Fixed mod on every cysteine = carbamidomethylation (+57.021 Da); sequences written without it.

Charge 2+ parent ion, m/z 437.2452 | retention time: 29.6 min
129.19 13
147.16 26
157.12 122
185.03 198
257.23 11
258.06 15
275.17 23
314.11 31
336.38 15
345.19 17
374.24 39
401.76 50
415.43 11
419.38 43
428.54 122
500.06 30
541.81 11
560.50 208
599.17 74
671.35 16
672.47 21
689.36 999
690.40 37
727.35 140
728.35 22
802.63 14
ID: ALEWVQK 0.99
Mass error: +0.3 ppm; Cleavages seen: 6 of 6; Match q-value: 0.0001; Measured neutral mass: 872.476 Da; Order not shown by the fragments: none
Matched peaks:
129.19 13 ?
147.16 26 y1
157.12 122 a2
185.03 198 b2
257.23 11 ?
258.06 15 ?
275.17 23 y2
314.11 31 b3
336.38 15 ?
345.19 17 ?
374.24 39 y3
401.76 50 y6^2+
415.43 11 ?
419.38 43 ?
428.54 122 prec-18^2+
500.06 30 b4
541.81 11 ?
560.50 208 y4
599.17 74 b5
671.35 16 y5-18
672.47 21 y5-17
689.36 999 y5
690.40 37 y5 isotope
727.35 140 b6
728.35 22 b6 isotope
802.63 14 ?

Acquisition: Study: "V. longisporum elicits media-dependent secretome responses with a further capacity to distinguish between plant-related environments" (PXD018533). This sample is of Verticillium longisporum origin. Recorded for this sample: strain: Vl43; material: culture supernatant (exoproteome); medium: simulated xylem medium; time: 4 days in test medium after 4 days pre-culture. Proteolysis was carried out with trypsin. Spectra were acquired by CID fragmentation; the instrument was LTQ Orbitrap Velos. The fragment scans are low resolution (about ±0.5 m/z).